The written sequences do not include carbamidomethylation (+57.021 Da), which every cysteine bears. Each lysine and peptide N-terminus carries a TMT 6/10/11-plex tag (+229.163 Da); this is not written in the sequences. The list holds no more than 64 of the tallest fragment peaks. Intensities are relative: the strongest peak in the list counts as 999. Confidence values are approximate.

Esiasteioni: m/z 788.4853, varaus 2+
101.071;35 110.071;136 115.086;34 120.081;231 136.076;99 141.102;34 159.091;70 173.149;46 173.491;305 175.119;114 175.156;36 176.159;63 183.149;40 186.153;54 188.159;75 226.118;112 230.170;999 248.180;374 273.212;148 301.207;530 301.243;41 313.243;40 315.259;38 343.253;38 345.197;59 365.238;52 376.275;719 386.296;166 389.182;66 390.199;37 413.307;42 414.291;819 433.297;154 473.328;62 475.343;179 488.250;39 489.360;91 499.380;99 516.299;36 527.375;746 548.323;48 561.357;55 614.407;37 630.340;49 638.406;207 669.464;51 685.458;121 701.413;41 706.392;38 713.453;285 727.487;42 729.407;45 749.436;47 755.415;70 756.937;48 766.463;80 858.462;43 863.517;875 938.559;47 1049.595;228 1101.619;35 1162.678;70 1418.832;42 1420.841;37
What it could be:
- AIIWPQYVK | 99%
Modifications: only the fixed ones | Formula: C72[13C]8H124N14[15N]2O16 | Calculated monoisotopic mass: 1574.9590 Da | Precursor error: -1.9 ppm | Bonds covered: 8 of 8 | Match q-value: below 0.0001 | Protein: Growth hormone inducible transmembrane protein (GHITM, A0A8D1K048) | Protein positions: 113-121 | Organism: Sus scrofa | Neutral mass: 1574.956 Da
Interpreted peaks: imm. Q = 101.071; imm. Y = 136.076; imm. W = 159.091; int(PQ) = 226.118; tag ion = 230.170; a1 = 273.212; b1 = 301.207; y1 = 376.275; a2 = 386.296; int(PQY) = 389.182; b2 = 414.291; y2 = 475.343; int(PQYV) = 488.250; a3 = 499.380; b3 = 527.375; y3 = 638.406; a4 = 685.458; b4 = 713.453; y4-NH3 = 749.436; y4 = 766.463; y5 = 863.517; b6 = 938.559; y6 = 1049.595; b7 = 1101.619; y7 = 1162.678

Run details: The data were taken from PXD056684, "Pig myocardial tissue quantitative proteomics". The sample was obtained from Sus scrofa domesticus. Experimental condition: strain: Large White; material: myocardial tissue. The proteins had been digested by trypsin. Acquired on Orbitrap Fusion with HCD.